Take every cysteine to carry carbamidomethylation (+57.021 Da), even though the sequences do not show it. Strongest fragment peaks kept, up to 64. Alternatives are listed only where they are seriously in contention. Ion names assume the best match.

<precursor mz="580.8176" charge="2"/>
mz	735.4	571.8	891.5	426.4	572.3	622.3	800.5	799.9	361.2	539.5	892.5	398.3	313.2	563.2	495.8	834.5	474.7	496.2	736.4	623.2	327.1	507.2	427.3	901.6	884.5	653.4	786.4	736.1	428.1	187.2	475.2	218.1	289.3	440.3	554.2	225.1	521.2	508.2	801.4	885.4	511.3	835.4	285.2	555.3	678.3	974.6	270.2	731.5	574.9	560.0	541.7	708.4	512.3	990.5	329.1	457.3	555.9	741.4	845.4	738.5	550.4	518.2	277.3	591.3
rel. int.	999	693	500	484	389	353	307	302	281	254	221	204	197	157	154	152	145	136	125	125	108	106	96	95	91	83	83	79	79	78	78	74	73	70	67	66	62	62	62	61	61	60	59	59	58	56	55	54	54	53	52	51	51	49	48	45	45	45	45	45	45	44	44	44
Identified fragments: 218.1 y2+, 270.2 b3+, 289.3 y3+, 327.1 b4+, 398.3 a5+, 426.4 b5+, 427.3 b5+ 13C, 495.8 y10++, 507.2 y5+, 539.5 b6+, 571.8 precursor-H2O++, 622.3 y6+, 623.2 y6+ 13C, 735.4 y7+, 741.4 b8+, 834.5 y8+, 835.4 y8+ 13C, 891.5 y9+, 892.5 y9+ 13C, 990.5 y10+
Candidate: IGVGVLDSMAAK (0.99)
PTMs: none
Elemental formula: C50H89N13O16S
Precursor mass error: -5.6 ppm
Share of listed intensity explained: 54%
Bond coverage: 9 of 11
Protein: CoA-binding domain-containing protein (AB1Y20_002641, A0AB34J9Q8)
Location: 88-99
Species: Prymnesium parvum
Neutral mass: 1159.621 Da
Residues the ladder does not order: I1-G2, A11-K12

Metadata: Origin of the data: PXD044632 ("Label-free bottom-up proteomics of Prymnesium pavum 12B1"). The sample material stems from Prymnesium parvum. Sample details: strain: 12B1; material: lyophilized cell pellet; extract: tryptic peptides (urea/SDS lysate). Protein cleavage by trypsin. Which instrument and fragmentation? Orbitrap Fusion and CID. Fragment tolerance: 0.5 m/z.